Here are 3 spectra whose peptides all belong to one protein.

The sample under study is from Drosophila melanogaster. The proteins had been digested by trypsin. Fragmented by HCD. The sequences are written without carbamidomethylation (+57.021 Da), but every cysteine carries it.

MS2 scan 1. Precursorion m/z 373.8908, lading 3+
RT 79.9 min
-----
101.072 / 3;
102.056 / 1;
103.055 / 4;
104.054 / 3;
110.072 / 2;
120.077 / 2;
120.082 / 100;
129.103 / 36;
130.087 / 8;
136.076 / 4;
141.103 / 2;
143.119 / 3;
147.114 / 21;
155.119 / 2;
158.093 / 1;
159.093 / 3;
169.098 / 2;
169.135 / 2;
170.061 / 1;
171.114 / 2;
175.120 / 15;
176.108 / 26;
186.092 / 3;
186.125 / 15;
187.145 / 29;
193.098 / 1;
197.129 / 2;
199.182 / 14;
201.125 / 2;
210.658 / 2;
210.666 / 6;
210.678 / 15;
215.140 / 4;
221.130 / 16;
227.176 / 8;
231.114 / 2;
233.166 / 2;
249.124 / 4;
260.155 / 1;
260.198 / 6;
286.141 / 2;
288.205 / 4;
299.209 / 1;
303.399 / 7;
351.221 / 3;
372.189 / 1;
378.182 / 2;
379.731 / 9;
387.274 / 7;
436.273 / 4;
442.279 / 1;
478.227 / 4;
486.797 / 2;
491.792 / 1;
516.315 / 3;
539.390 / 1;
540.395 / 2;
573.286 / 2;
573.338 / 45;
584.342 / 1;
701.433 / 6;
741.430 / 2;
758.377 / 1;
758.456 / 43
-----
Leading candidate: FTIGKGEVIR (99%)
Ions assigned:
mz,ion
102.056,immonium E
120.082,immonium F
143.119,int(IG-CO)
158.093,y(1)-NH3
171.114,int(IG)
175.120,y(1)
186.125,int(GK)
187.145,int(TI-CO)
197.129,int(TI-H2O)
215.140,int(TI)
221.130,a(2)
231.114,b(2)-H2O
249.124,b(2)
286.141,int(GEV)
288.205,y(2)
299.209,int(IGK)
351.221,y(6) 2+
372.189,int(GKGE)
379.731,y(7) 2+
387.274,y(3)
436.273,y(8) 2+
486.797,y(9) 2+
516.315,y(4)
573.338,y(5)
701.433,y(6)
741.430,y(7)-NH3
758.456,y(7)

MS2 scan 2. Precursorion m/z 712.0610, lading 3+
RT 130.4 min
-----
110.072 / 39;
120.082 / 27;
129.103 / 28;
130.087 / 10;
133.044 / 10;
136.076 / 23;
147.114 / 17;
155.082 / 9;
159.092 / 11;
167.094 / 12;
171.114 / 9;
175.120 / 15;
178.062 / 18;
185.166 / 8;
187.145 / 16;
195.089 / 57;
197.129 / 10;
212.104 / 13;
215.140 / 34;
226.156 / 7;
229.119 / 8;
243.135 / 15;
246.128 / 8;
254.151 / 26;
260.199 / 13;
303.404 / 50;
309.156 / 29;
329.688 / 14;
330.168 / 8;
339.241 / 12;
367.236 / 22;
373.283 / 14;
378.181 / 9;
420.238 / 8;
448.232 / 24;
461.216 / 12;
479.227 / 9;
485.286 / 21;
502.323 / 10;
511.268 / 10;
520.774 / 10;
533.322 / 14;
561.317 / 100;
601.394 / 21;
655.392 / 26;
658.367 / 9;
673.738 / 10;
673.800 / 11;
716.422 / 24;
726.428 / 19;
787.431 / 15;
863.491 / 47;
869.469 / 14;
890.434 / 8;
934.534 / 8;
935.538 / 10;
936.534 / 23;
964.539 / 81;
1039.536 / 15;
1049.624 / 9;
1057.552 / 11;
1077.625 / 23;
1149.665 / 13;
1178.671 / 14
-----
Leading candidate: GHPGVIPPNSTLTFDVELLK (99%)
Ions assigned:
mz,ion
110.072,immonium H
120.082,immonium F
129.103,y(1)-H2O
130.087,y(1)-NH3
147.114,y(1)
155.082,int(PG)
167.094,a(2)
187.145,y(3) 2+
195.089,b(2)
197.129,int(TL-H2O)
212.104,int(PN)
215.140,int(TL)
229.119,int(VE)
243.135,int(EL)
254.151,int(PGV)
260.199,y(2)
309.156,int(PPN)
329.688,b(7) 2+
367.236,int(PGVI)
373.283,y(3)
420.238,a(5)
448.232,b(5)
502.323,y(4)
533.322,a(6)
561.317,b(6)
601.394,y(5)
658.367,b(7)
716.422,y(6)
787.431,y(14) 2+
863.491,y(7)
869.469,b(9)
964.539,y(8)
1039.536,b(11)-H2O
1057.552,b(11)
1077.625,y(9)
1178.671,y(10)

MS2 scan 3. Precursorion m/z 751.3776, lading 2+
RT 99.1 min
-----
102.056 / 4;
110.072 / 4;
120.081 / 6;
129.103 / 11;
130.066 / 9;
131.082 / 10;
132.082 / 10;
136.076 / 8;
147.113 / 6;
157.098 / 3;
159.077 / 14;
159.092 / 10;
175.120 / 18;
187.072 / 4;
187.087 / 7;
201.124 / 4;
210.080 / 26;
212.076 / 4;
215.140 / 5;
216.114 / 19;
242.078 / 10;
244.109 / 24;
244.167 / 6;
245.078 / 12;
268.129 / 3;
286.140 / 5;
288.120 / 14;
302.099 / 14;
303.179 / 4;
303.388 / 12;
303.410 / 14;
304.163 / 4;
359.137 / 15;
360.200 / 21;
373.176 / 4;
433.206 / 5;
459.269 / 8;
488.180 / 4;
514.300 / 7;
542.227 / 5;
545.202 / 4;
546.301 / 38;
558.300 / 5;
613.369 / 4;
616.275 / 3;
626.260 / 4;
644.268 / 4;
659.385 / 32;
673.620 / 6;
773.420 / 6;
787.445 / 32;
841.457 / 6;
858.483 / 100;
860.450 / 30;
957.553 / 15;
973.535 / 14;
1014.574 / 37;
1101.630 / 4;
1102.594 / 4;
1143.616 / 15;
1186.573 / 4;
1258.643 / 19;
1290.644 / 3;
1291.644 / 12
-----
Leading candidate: GWDEGVAQLSVGQR (99%)
Ions assigned:
mz,ion
102.056,immonium E
129.103,int(GV-CO)
157.098,int(GV)
159.077,int(EG-CO)
159.092,immonium W
175.120,y(1)
187.072,int(EG)
201.124,int(LS)
216.114,a(2)
244.109,b(2)
245.078,int(DE)
268.129,int(EGV-H2O)
286.140,int(EGV)
302.099,int(DEG)
303.179,y(2)
359.137,b(3)
360.200,y(3)
459.269,y(4)
488.180,b(4)
545.202,b(5)
546.301,y(5)
616.275,a(6)
626.260,b(6)-H2O
644.268,b(6)
659.385,y(6)
787.445,y(7)
841.457,y(8)-NH3
858.483,y(8)
957.553,y(9)
1014.574,y(10)
1143.616,y(11)
1258.643,y(12)

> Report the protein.
Peptidyl-prolyl cis-trans isomerase Fkbp12 (Fkbp12, P48375).

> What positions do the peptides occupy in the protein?
FTIGKGEVIR (49-58), GWDEGVAQLSVGQR (59-72), GHPGVIPPNSTLTFDVELLK (87-106).

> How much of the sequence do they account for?
The peptides include 44 of the 108 residues of the protein (41%).